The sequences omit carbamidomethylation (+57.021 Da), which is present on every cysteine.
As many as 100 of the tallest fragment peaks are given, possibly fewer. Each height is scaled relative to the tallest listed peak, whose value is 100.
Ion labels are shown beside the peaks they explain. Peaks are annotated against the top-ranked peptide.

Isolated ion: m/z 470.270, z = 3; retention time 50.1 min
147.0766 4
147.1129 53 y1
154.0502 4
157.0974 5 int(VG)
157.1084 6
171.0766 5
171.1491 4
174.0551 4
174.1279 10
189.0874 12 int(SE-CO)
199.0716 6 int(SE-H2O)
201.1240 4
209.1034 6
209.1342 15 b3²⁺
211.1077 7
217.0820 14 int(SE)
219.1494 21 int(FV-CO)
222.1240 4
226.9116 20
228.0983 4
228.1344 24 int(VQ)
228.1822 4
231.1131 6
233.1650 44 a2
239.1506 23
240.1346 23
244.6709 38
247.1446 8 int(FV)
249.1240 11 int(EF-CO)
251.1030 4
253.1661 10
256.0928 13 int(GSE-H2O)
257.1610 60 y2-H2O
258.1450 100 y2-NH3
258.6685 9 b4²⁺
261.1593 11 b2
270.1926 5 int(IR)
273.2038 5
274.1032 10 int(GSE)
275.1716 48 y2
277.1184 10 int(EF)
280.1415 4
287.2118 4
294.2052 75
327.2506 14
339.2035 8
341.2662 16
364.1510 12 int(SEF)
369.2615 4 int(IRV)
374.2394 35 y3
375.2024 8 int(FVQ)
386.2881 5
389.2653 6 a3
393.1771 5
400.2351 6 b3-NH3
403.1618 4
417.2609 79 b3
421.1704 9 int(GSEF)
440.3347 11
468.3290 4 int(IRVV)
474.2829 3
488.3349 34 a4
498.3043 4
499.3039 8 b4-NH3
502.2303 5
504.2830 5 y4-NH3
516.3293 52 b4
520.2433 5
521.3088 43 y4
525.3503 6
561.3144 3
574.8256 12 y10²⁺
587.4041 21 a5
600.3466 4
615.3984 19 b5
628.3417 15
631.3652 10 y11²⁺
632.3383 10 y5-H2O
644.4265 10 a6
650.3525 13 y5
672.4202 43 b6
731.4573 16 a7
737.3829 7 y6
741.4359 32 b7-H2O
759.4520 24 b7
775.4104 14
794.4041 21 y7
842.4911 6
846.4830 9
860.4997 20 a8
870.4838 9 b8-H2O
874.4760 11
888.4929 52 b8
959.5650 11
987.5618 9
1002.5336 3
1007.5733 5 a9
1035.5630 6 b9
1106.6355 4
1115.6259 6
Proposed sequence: FIRVVGSEFVQK (99%)
Chemical formula: C66H105N17O17 | Matched intensity: 71% | Observed mass: 1407.788 Da | Order not fixed by the main ion series: none

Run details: Protease: trypsin. Precursors were fragmented using HCD; instrument: Orbitrap Exploris 480.